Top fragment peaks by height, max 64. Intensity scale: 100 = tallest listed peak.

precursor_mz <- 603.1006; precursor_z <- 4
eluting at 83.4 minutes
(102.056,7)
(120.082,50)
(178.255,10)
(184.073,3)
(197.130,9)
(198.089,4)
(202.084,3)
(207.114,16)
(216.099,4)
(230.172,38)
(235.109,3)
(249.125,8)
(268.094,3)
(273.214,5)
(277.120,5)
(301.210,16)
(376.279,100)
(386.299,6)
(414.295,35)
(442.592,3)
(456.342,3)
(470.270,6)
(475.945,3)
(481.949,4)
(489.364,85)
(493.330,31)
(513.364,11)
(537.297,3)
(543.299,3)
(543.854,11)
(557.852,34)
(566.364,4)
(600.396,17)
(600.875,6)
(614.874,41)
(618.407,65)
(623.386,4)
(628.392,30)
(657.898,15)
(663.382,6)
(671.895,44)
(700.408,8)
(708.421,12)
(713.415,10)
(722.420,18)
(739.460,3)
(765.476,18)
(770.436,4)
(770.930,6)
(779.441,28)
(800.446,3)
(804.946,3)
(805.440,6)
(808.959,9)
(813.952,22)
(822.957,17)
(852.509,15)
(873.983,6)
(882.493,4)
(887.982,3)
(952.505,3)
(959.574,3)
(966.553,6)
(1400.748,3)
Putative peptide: [TMT6plex]-AIVDK[TMT6plex]ENNTNSFEIK[TMT6plex]
Probability: 99%
Not ruled out: none close
Monoisotopic mass: 2408.3520 Da
Bonds covered: 14 of 14
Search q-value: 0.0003
Taxon: Desulfitobacterium hafniense
Neutral mass: 2408.373 Da
Termini: one end was not made by the enzyme
Stretches of unproven order: none
What each peak is:
102.056  imm E
120.082  imm F
184.073  internal-NS-H2O
198.089  internal-NT-H2O
202.084  internal-NS
207.114  internal-SF-CO
216.099  internal-NT
230.172  whole tag
235.109  internal-SF
249.125  internal-FE-CO
273.214  a1
277.120  internal-FE
301.210  b1
376.279  y1
386.299  a2
414.295  b2
489.364  y2
493.330  b5²⁺
513.364  b3
557.852  b6²⁺
600.396  y3-H2O
614.874  b7²⁺
618.407  y3
628.392  b4
663.382  b8-NH3²⁺
671.895  b8²⁺
713.415  b9-H2O²⁺
722.420  b9²⁺
765.476  y4
770.436  b10-H2O²⁺
770.930  b10-NH3²⁺
779.441  b10²⁺
813.952  b11-H2O²⁺
822.957  b11²⁺
852.509  y5
882.493  y11-H2O²⁺
887.982  b12-NH3²⁺
952.505  b13-NH3²⁺
966.553  y6

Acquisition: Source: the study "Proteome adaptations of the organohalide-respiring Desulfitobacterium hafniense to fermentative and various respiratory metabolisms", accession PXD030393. This one is from Desulfitobacterium hafniense DCB-2. Protein cleavage by trypsin. Measured on Orbitrap Fusion Lumos (HCD).